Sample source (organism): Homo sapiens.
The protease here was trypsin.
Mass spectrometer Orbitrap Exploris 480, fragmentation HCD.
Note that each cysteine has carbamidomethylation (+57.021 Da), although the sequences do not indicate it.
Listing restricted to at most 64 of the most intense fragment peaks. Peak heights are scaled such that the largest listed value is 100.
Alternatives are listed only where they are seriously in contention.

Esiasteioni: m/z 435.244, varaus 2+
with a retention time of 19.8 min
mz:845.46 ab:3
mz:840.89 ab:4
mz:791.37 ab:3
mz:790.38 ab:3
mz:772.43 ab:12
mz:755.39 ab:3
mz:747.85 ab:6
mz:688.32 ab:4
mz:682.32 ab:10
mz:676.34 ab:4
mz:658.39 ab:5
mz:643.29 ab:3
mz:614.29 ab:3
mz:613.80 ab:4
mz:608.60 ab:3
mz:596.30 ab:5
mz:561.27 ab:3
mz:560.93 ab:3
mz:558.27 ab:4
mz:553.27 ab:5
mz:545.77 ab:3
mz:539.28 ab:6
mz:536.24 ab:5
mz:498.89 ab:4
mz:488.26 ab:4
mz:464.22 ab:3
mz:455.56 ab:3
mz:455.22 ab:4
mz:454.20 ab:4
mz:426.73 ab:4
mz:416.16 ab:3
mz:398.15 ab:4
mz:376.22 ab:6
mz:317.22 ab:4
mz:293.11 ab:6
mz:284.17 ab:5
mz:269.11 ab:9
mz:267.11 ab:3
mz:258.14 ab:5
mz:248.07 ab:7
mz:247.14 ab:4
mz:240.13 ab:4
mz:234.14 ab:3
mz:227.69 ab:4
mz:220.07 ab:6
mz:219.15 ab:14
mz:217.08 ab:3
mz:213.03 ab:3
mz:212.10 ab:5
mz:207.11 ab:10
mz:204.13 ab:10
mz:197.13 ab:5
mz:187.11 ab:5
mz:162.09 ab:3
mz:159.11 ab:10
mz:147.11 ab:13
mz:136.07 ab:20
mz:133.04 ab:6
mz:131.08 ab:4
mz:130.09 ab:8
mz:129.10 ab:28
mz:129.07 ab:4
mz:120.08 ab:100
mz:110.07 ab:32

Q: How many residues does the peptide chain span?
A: A total of 8 residues.

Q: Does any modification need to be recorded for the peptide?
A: No modification to report.

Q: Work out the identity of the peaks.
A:
y1-H2O 129.10
y1 147.11
y7 772.43
y2 204.13
y1-NH3 130.09
b2 212.10
b5-NH3 536.24
b5 553.27
y2-NH3 187.11
y6 658.39
b4 454.20
y3 317.22
prec-NH3++ 426.73
y7-NH3 755.39

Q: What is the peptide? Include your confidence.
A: PNNQVLGK (prob. 99%)

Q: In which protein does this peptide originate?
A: Endothelial differentiation-related factor 1 (EDF1, O60869), residues 116 to 123.